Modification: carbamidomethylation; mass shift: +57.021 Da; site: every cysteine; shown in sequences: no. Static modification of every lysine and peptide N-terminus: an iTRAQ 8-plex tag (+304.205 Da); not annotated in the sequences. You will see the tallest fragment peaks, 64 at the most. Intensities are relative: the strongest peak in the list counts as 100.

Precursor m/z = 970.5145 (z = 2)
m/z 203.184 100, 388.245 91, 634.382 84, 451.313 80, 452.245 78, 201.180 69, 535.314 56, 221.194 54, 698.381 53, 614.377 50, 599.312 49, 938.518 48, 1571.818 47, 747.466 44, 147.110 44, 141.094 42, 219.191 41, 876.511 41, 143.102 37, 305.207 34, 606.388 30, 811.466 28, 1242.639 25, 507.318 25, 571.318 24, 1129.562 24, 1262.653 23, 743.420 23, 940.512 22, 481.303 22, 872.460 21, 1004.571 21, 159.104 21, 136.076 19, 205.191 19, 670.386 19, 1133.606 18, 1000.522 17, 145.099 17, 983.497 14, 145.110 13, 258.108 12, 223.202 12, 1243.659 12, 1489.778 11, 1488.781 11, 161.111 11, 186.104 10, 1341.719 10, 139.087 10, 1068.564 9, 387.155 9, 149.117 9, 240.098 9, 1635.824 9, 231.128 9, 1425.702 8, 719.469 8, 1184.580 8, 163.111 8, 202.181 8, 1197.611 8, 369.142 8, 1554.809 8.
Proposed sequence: M[Oxidation]FVLEQEEYK (very strong)
Modified residues: oxidation on M1 | Monoisotopic mass: 1939.0222 Da | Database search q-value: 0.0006 | Observed mass: 1939.014 Da | Cleavage: one end was not made by the enzyme
Ion assignments:
m/z 203.184 100 [?], 388.245 91 [?], 634.382 84 [b3-64], 451.313 80 [y1], 452.245 78 [b1], 201.180 69 [?], 535.314 56 [b2-64], 221.194 54 [?], 698.381 53 [b3], 614.377 50 [y2], 599.312 49 [b2], 938.518 48 [p-64(2+)], 1571.818 47 [?], 747.466 44 [b4-64], 147.110 44 [?], 141.094 42 [?], 219.191 41 [?], 876.511 41 [b5-64], 143.102 37 [?], 305.207 34 [?], 606.388 30 [?], 811.466 28 [b4], 1242.639 25 [y7], 507.318 25 [?], 571.318 24 [a2], 1129.562 24 [y6], 1262.653 23 [b8-64], 743.420 23 [y3], 940.512 22 [b5], 481.303 22 [?], 872.460 21 [y4], 1004.571 21 [b6-64], 159.104 21 [?], 136.076 19 [immonium Y], 205.191 19 [?], 670.386 19 [a3], 1133.606 18 [b7-64], 1000.522 17 [y5], 145.099 17 [?], 983.497 14 [y5-17], 145.110 13 [?], 258.108 12 [?], 223.202 12 [?], 1243.659 12 [?], 1489.778 11 [y9+i], 1488.781 11 [y9], 161.111 11 [?], 186.104 10 [?], 1341.719 10 [y8], 139.087 10 [?], 1068.564 9 [b6], 387.155 9 [?], 149.117 9 [?], 240.098 9 [?], 1635.824 9 [?], 231.128 9 [?], 1425.702 8 [?], 719.469 8 [?], 1184.580 8 [?], 163.111 8 [?], 202.181 8 [?], 1197.611 8 [b7], 369.142 8 [?], 1554.809 8 [?].

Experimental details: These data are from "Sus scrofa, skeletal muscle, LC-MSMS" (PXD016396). Sample from Sus scrofa domesticus. The enzyme used for digestion was trypsin. The instrument in this experiment was Orbitrap Fusion; ions were fragmented by HCD.